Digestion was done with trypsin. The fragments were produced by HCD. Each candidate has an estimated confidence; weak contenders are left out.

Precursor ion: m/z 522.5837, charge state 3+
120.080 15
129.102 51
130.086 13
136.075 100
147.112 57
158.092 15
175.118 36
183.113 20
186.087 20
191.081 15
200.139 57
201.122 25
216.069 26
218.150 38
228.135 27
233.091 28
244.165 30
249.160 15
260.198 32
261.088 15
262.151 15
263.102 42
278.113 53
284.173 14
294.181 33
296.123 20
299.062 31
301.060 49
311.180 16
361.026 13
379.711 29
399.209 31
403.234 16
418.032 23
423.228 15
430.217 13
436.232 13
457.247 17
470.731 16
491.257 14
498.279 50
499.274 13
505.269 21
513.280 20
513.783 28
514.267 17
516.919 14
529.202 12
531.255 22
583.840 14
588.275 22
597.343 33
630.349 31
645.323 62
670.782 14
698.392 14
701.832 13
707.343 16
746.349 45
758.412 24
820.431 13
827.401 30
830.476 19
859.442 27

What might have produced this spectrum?
- YNINSM(+15.99)ETVVHSR 99%

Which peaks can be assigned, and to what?
136.075 (immonium Y) | 158.092 (y1-NH3) | 175.118 (y1) | 261.088 (b2-NH3) | 262.151 (y2) | 278.113 (b2) | 399.209 (y3) | 430.217 (y11+++) | 498.279 (y4) | 531.255 (y9++) | 588.275 (y10++) | 597.343 (y5) | 698.392 (y6) | 701.832 (y12++)